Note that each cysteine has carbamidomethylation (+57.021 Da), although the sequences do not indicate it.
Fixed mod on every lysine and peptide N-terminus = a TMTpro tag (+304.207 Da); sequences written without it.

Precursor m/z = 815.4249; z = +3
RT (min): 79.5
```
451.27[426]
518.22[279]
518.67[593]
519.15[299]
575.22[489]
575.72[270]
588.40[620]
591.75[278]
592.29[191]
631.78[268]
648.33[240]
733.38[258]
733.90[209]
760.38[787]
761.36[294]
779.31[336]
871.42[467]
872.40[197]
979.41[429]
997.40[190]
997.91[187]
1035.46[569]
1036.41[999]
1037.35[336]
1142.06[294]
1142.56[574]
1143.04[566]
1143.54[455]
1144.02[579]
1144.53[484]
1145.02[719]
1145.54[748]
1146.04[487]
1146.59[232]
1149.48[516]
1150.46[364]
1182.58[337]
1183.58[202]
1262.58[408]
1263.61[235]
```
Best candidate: GECQAEGILFFQGDHK
How sure: 0.99
Modifications: only the fixed ones | Share of listed intensity explained: 57% | Bond coverage: 10 of 15 | Precursor neutral mass: 2443.253 Da
Fragment annotation: 451.27: y1, 518.22: y6++, 575.22: b8++, 588.40: y2, 591.75: y7++, 631.78: b9++, 648.33: y8++, 733.38: y10++, 760.38: y4, 761.36: y4 M+1, 779.31: b4, 871.42: b13++, 979.41: b6, 997.40: b15++, 1035.46: y6, 1036.41: b7, 1037.35: b7 M+1, 1149.48: b8, 1150.46: b8 M+1, 1182.58: y7, 1183.58: y7 M+1, 1262.58: b9, 1263.61: b9 M+1

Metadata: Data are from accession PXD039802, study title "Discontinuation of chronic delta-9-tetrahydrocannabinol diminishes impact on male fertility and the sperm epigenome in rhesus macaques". The biological material was derived from Macaca mulatta. Recorded for this sample: run type: fraction series; material: seminal fluid; mixed conditions: pre-THC, moderate THC, heavy THC and post-discontinuation samples plus pooled reference. Digested with trypsin. The data come from Orbitrap Fusion. Fragment tolerance: 0.5 m/z.